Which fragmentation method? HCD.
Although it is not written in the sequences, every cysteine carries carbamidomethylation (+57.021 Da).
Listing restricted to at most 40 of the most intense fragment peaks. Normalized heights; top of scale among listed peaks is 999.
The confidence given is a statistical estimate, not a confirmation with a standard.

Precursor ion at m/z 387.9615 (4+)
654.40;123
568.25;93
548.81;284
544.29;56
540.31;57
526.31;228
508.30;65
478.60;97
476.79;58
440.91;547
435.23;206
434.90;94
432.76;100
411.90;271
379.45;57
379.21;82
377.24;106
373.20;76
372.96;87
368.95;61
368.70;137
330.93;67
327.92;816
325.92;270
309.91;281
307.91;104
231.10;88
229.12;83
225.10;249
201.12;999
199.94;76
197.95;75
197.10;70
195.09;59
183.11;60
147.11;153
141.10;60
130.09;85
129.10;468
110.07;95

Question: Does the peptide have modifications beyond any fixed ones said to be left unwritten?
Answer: Modifications to report: none.

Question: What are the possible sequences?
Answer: {"DLSHGSAQVKGHGKK": "near certain"}

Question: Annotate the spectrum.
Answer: 110.07 -> Imm-H, 129.10 -> y1-H2O, 130.09 -> y1-NH3, 147.11 -> y1, 195.09 -> internal-HG, 197.10 -> internal-SH-CO, 201.12 -> a2, 225.10 -> internal-SH, 229.12 -> b2, 330.93 -> y13⁴⁺, 377.24 -> y7²⁺, 411.90 -> y12³⁺, 432.76 -> y8-NH3²⁺, 440.91 -> y13³⁺, 476.79 -> y9²⁺, 478.60 -> y14³⁺, 526.31 -> y5, 548.81 -> y11²⁺, 654.40 -> y6